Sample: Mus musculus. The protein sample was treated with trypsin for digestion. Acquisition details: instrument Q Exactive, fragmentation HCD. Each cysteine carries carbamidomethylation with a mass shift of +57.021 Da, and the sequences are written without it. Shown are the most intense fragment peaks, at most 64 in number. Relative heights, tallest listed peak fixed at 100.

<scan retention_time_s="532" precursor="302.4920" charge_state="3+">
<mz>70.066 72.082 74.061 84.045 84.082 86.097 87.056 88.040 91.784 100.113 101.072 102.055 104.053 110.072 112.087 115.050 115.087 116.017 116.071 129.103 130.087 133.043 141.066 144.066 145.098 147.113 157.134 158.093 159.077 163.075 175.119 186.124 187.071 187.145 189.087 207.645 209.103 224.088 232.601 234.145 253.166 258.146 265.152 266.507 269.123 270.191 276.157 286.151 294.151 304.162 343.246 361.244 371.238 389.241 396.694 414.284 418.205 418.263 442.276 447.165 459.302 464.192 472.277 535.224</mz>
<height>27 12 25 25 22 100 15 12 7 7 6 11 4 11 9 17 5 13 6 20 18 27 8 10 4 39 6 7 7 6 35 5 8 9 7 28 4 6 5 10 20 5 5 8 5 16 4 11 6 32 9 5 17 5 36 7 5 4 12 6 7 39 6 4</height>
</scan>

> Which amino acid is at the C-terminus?
R, arginine.

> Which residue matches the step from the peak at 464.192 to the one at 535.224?
That is a gap of 71.032, so it matches alanine (A) (residue mass 71.037).

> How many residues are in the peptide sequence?
7 residues in total.

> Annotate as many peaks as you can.
175.12 [y1 +R], 304.16 [y2 +E], 464.19 [y3 +C], 232.60 [y3++], 535.22 [y4 +A], 396.69 [y6++ +RT], 270.19 [b2 +LR], 371.24 [b3 +T], 186.12 [b3++], 442.28 [b4 +A], 158.09 [y1-NH3], 286.15 [y2-H2O], 447.17 [y3-NH3], 224.09 [y3-NH3++], 253.17 [b2-NH3], 343.25 [a3], 414.28 [a4], 74.06 [T immonium], 84.05 [E-H2O immonium], 86.10 [L/I immonium], 102.06 [E immonium], 112.09 [R-NH3 immonium], 133.04 [C(cam) immonium]

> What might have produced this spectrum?
LRTACER
Confidence in the match: very high, 99%

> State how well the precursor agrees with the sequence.
Error in ppm: -0.8 (calculated m/z 302.4922).

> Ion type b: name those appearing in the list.
b2, b3 and b4.

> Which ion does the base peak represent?
The identity of the m/z 86.097 peak is L/I immonium: the immonium ion of leucine or isoleucine.